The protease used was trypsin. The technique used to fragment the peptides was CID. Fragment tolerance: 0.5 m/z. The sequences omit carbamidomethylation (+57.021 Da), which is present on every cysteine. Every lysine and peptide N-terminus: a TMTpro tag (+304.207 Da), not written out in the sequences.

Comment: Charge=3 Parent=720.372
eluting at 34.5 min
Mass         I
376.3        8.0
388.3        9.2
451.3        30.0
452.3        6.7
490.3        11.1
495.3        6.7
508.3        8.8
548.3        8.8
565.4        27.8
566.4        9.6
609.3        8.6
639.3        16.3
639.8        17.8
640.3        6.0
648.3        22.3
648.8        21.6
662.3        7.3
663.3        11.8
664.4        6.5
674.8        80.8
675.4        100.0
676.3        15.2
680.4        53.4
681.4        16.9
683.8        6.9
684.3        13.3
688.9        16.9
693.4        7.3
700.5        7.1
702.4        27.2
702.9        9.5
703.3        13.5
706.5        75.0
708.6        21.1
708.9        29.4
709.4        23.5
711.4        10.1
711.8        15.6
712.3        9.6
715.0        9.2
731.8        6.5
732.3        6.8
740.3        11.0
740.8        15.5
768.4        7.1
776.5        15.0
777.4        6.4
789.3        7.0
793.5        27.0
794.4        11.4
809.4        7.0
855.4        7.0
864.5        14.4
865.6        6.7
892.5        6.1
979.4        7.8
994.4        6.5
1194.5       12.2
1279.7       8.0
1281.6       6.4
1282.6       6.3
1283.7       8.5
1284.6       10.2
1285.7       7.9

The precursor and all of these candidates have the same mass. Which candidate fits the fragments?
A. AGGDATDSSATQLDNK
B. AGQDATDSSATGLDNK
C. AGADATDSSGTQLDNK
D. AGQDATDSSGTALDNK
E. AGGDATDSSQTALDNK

AGGDATDSSQTALDNK (E).

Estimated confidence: very high, 99%
Identified fragments:
  451.3 y1
  565.4 y2
  680.4 y3
  793.5 y4
  864.5 y5
  376.3 b1
  490.3 b3
  979.4 b8
  1194.5 b10
  648.3 b11^2+
  684.3 b12^2+
  740.3 b13^2+
  548.3 y2-17
  662.3 y3-18
  663.3 y3-17
  776.5 y4-17
  639.3 b11-18^2+
  674.8 b12-18^2+
  452.3 y1 iso1
  566.4 y2 iso1
  664.4 y3-17 iso1
  681.4 y3 iso1
  794.4 y4 iso1
  865.6 y5 iso1